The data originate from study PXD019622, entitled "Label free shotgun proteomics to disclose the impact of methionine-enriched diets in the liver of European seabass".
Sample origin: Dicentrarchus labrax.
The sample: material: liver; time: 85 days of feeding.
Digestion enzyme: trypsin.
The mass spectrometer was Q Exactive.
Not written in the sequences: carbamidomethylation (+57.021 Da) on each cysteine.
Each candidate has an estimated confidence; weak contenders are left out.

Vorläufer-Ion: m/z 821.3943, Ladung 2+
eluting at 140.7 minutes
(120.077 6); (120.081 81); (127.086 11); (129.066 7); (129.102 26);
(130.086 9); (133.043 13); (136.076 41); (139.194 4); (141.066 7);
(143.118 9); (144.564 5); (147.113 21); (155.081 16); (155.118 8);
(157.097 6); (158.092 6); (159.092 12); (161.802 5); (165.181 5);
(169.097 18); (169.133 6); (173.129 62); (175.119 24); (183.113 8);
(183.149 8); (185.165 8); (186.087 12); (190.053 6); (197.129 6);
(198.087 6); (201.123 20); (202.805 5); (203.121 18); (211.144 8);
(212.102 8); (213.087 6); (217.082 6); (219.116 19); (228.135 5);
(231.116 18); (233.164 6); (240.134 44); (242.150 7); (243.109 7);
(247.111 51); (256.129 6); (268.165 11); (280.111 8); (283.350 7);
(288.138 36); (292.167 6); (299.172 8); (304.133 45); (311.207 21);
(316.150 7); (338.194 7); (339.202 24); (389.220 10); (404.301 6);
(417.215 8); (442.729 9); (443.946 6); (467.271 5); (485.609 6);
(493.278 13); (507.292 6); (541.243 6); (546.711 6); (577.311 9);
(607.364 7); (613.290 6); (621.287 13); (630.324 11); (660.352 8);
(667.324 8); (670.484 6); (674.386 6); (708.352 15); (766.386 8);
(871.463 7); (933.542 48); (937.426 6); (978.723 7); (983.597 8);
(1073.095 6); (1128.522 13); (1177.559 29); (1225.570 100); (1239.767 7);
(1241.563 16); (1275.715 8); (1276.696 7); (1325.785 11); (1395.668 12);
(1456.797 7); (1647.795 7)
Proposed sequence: M(ox)VGLPSAFDMMLTGR (prob. 99%)
Calculated monoisotopic mass: 1640.7725 Da; Mass error: +1.0 ppm; Share of listed intensity explained: 35%; Backbone bonds with an ion: 7 of 14; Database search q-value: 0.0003; Stretches of unproven order: M1-V2, S6-D9, M11-G14
Identified fragments: 175.119: y1 +R | 577.311: y5 | 708.352: y6 +M | 1128.522: y10 | 1225.570: y11 +P | 613.290: y11++ | 1395.668: y13 +GL | 247.111: b2 +M(ox)V | 304.133: b3 +G | 417.215: b4 +L | 158.092: y1-NH3 | 183.113: b2-CH4SO | 240.134: b3-CH4SO | 219.116: a2 | 389.220: a4 | 256.129: PSA internal | 268.165: GLP internal | 120.081: imm(F)